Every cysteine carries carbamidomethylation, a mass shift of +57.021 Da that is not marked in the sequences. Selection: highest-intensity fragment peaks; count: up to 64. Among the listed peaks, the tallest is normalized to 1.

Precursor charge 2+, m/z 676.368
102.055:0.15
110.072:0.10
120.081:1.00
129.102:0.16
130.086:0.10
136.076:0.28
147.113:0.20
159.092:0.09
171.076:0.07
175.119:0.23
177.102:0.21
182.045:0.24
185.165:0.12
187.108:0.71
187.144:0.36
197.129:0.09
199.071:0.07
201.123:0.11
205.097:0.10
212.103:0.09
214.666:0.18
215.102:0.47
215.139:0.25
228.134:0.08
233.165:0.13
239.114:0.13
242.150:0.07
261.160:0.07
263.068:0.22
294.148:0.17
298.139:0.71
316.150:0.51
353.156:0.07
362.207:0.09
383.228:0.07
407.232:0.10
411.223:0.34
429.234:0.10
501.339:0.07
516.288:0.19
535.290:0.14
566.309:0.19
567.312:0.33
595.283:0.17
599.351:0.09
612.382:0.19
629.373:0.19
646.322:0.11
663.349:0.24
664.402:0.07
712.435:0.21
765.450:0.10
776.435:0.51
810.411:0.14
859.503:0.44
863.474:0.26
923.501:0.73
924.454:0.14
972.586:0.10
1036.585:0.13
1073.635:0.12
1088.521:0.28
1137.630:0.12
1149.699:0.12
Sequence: DVTLFIQQLM[Oxidation]K 99%
Modifications: oxidation on M10
Chemical formula: C61H102N14O18S
Calculated mass: 1350.7217 Da
Cleavages seen: 9 of 10
Measured neutral mass: 1350.721 Da
Fragment ions: 147.113: y1; 294.148: y2; 407.232: y3; 535.290: y4; 663.349: y5; 776.435: y6; 923.501: y7; 1036.585: y8; 1137.630: y9; 215.102: b2; 316.150: b3; 429.234: b4; 129.102: y1-H2O; 130.086: y1-NH3; 599.351: y5-CH4SO; 646.322: y5-NH3; 712.435: y6-CH4SO; 859.503: y7-CH4SO; 972.586: y8-CH4SO; 1073.635: y9-CH4SO; 298.139: b3-H2O; 411.223: b4-H2O; 187.108: a2; 187.144: int(TL-CO); 197.129: int(TL-H2O); 201.123: int(VT); 215.139: int(TL); 233.165: int(LF-CO); 242.150: int(IQ); 261.160: int(LF); 362.207: int(TLF); 120.081: Imm-F

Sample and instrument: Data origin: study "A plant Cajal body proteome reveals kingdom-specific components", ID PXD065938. The sample material stems from Nicotiana benthamiana. Conditions of this sample: material: leaf; extract: streptavidin-enriched biotinylated proteins; treatment: biotin labelling; method: Q Exactive HF, top7; pooled peak list. Proteins were digested with trypsin. These are deconvoluted peaks, so an ion of higher charge, the precursor included, can appear at its 1+ m/z.